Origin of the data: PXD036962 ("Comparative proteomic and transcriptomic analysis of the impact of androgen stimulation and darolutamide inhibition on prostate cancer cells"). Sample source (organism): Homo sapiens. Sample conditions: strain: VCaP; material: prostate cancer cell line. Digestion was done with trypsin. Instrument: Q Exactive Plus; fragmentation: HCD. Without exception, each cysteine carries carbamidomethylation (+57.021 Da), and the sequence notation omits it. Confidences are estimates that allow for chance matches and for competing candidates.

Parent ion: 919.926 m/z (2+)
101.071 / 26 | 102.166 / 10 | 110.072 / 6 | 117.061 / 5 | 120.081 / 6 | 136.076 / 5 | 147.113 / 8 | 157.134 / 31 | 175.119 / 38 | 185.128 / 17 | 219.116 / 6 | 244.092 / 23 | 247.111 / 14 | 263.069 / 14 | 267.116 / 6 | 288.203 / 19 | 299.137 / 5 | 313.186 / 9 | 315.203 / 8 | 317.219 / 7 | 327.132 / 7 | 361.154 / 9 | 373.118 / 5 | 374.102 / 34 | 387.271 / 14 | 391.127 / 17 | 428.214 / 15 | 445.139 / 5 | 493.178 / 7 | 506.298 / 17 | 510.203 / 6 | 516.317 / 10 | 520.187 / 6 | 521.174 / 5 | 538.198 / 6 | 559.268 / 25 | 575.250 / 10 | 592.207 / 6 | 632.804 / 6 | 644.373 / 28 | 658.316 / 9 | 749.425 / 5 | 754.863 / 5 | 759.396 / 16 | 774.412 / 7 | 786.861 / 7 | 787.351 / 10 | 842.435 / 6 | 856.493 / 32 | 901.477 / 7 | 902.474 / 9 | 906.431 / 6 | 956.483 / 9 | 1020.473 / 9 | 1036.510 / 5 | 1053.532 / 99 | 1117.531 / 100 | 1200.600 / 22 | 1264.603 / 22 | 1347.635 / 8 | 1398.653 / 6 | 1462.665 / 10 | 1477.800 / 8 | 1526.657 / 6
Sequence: AIQDM[Oxidation]FPNM[Oxidation]DQEVIR (99%)
Modified residues: oxidation on M5 and oxidation on M9
Precursor neutral mass: 1837.837 Da
Order taken from the database: A1-I2
Peak assignments: {"101.071": "Imm-Q", "120.081": "Imm-F", "157.134": "a2", "175.119": "y1", "185.128": "b2", "244.092": "int QD", "263.069": "int DM[Oxidation]", "288.203": "y2", "313.186": "b3", "387.271": "y3", "391.127": "int QDM[Oxidation]", "428.214": "b4", "516.317": "y4", "538.198": "int QDM[Oxidation]F", "559.268": "y9 2+", "575.250": "b5", "632.804": "y10 2+", "644.373": "y5", "658.316": "b6-CH4SO", "759.396": "y6", "842.435": "y7-CH4SO", "906.431": "y7", "956.483": "y8-CH4SO", "1020.473": "y8", "1053.532": "y9-CH4SO", "1117.531": "y9", "1200.600": "y10-CH4SO", "1264.603": "y10", "1347.635": "y11-CH4SO", "1462.665": "y12-CH4SO", "1526.657": "y12"}